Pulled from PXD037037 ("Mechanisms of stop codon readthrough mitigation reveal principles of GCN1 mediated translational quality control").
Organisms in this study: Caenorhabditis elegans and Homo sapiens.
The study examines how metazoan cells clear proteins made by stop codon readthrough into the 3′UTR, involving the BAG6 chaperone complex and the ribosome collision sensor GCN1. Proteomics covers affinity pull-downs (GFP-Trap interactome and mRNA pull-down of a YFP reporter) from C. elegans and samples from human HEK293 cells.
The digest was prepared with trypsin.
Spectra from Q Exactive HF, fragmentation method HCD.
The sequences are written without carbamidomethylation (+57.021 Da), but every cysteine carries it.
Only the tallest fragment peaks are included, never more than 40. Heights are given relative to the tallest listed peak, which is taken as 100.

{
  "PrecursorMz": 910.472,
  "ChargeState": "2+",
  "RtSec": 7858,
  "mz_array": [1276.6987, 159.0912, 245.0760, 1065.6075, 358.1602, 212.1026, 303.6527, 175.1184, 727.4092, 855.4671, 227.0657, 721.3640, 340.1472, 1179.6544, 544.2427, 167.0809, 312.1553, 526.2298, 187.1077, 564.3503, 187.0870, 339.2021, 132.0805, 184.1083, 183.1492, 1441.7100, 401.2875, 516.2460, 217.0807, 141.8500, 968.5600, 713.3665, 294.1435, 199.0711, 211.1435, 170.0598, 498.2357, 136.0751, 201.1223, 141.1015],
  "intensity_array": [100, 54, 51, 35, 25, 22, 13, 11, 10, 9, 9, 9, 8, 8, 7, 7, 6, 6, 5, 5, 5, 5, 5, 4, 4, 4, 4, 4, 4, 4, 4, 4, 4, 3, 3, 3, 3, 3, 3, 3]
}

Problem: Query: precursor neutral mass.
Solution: 1818.929 Da; that is (m/z − 1.00728) times 2.

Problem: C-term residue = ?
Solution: The residue is arginine (R).

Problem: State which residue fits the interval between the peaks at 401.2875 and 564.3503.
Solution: The difference is 163.0628, which corresponds to tyrosine (Y), residue mass 163.0633.

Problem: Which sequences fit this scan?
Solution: EDLWPNPLQYYLLR (confidence 0.99)

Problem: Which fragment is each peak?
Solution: immonium Y at 136.08, immonium W at 159.09, y1 at 175.12, internal PL-CO at 183.15, internal PN-CO at 184.11, internal PL at 211.14, internal PN at 212.10, a2 at 217.08, b2-H2O at 227.07, b2 at 245.08, internal PLQ at 339.20, b3-H2O at 340.15, b3 at 358.16, y3 at 401.29, a4 at 516.25, b4-H2O at 526.23, b4 at 544.24, y4 at 564.35, y5 at 727.41, y6 at 855.47, y7 at 968.56, y8 at 1065.61, y9 at 1179.65, y10 at 1276.70

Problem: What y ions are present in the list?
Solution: y1, y3, y4, y5, y6, y7, y8, y9 and y10.

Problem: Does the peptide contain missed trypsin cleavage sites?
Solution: Zero.

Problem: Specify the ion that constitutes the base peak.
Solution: What appears at m/z 1276.6987 is y10, namely the last 10 residues (PNPLQYYLLR), charge 1+.

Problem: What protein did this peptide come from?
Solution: Testis-specific Y-encoded-like protein 1 (TSPYL1, Q9H0U9, Homo sapiens), residues 398 to 411.